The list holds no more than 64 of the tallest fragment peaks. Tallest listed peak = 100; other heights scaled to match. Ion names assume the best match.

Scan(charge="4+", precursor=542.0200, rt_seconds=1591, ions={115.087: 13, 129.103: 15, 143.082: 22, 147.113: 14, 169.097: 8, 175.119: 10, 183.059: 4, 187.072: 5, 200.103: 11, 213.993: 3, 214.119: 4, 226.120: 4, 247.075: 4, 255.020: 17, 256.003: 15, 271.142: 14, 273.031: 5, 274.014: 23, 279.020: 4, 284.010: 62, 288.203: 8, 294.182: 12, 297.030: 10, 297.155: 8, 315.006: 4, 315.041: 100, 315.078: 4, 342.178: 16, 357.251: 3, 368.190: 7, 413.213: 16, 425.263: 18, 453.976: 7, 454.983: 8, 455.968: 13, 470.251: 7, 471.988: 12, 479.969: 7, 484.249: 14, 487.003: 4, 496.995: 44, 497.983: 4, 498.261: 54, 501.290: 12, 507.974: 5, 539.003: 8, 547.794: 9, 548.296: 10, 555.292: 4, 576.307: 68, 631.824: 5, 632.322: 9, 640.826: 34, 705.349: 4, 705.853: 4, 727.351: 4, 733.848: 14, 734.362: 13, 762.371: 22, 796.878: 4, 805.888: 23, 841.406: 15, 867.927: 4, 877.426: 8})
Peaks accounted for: y1 +R at 175.119, y2 +L at 288.203, y3 +H at 425.263, y10 2+ at 498.261, y11 2+ +V at 547.794, y12 2+ +G at 576.307, y13 2+ +E at 640.826, y14 2+ +E at 705.349, y16 2+ +GG at 762.371, y17 2+ +S at 805.888, y18 2+ +A at 841.406, b2 +AA at 143.082, b3 +A at 214.119, b4 +G at 271.142, b5 +A at 342.178, b6 +A at 413.213, b7 +A at 484.249, b8 +A at 555.292, y13-H2O 2+ at 631.824, y17-H2O 2+ at 796.878, y19-H2O 2+ at 867.927, a2 at 115.087, internal GE at 187.072, internal AAG at 200.103, y11 2+ isotope at 548.296, y14 2+ isotope at 705.853
Leading candidate: AAAGAAAASGGEEGVGGAGGRDHLR [firm]
PTMs: none; Formula: C86H141N33O33; Calculated mass: 2164.0370 Da; Bond coverage: 16 of 24

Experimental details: Species of origin: Homo sapiens. Fragmentation was carried out by HCD.